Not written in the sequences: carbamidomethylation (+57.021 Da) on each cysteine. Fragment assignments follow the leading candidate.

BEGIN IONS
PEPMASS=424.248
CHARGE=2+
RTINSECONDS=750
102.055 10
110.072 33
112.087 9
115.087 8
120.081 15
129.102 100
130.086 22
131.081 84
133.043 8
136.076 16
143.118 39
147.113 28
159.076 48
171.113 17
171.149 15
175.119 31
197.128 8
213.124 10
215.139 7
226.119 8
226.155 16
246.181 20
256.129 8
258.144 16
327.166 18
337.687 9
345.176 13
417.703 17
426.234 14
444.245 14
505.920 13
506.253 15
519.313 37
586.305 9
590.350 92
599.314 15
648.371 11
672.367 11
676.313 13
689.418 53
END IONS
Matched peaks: 129.102 y1-H2O | 130.086 y1-NH3 | 131.081 a2 | 143.118 int(AV-CO) | 147.113 y1 | 159.076 b2 | 171.113 int(AV) | 246.181 y2 | 258.144 b3 | 345.176 int(VASS) | 519.313 y5 | 590.350 y6 | 689.418 y7
Leading candidate: SAVASSVVK - very high
Modifications: none | Monoisotopic mass: 846.4811 Da | From protein: Histone deacetylase 7 (HDAC7, Q8WUI4) | Organism: Homo sapiens

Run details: The sample derives from Homo sapiens. Conditions of this sample: material: right atrium biopsy; clinical group: mitral valve regurgitation; fraction: 7. Protease: trypsin. Fragment spectra were generated by HCD and measured on Q Exactive.